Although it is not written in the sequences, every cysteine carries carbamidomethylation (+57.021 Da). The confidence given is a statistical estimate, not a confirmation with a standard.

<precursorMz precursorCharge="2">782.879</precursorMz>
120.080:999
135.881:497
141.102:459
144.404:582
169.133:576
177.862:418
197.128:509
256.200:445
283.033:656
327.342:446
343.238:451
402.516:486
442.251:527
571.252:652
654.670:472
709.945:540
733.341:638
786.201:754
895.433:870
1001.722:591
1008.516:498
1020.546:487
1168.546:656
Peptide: VPAECLLGEMGGGFK (prob. 0.90)
Share of listed intensity explained: 41% | Backbone bonds with an ion: 5 of 14 | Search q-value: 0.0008 | Species: Sparus aurata | Observed mass: 1563.743 Da | Order taken from the database: A3-E4, L7-K15
Assigned peaks: {"imm. F": 120.080, "a2": 169.133, "b2": 197.128, "int(PAECL)": 571.252, "y14^2": 733.341, "y9": 895.433, "y10": 1008.516, "y11": 1168.546}

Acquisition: The sample was prepared from Sparus aurata. Sample details: material: liver; trial: net handling; time: 45 days. enzyme=trypsin. MS used: Q Exactive.